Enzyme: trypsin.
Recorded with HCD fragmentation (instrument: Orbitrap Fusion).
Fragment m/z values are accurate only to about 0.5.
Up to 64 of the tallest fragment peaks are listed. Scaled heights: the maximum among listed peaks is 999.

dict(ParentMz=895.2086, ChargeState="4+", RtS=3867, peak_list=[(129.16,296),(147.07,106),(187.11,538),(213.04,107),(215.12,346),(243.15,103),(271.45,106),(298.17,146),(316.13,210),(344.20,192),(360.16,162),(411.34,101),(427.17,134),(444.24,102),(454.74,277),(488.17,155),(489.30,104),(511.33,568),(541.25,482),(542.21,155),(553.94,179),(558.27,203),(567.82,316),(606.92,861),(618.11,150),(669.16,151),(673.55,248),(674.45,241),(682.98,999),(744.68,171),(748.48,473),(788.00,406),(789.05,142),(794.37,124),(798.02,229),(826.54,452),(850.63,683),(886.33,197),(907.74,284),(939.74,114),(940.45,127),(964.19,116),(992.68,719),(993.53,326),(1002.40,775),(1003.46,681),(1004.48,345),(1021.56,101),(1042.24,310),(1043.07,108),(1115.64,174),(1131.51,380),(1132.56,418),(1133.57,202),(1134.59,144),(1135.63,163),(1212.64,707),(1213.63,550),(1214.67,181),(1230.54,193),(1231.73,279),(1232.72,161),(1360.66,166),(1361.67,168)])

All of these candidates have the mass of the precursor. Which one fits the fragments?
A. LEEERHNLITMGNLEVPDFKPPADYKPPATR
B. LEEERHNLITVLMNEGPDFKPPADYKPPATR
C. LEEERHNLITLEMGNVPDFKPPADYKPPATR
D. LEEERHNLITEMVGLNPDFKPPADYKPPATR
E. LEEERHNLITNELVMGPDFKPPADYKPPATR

(D)

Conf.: very strong, 99%
Peak labels: 444.24 y4, 541.25 y5 +P, 271.45 y5(2+), 669.16 y6 +K, 1115.64 y10, 558.27 y10(2+), 1212.64 y11 +P, 606.92 y11(2+), 744.68 y13(2+) +FK, 850.63 y15(2+) +PD, 907.74 y16(2+) +N, 964.19 y17(2+) +L, 992.68 y18(2+) +G, 1042.24 y19(2+) +V, 243.15 b2 +LE, 794.37 b6, 454.74 b7(2+) +N, 1021.56 b8 +L, 511.33 b8(2+), 567.82 b9(2+) +I, 682.98 b11(2+) +TE, 748.48 b12(2+) +M, 798.02 b13(2+) +V, 826.54 b14(2+) +G, 940.45 b16(2+) +LN, 1135.63 b30(3+), 427.17 y4-NH3, 215.12 a2, 344.20 a3, 542.21 y5+i, 1213.63 y11+i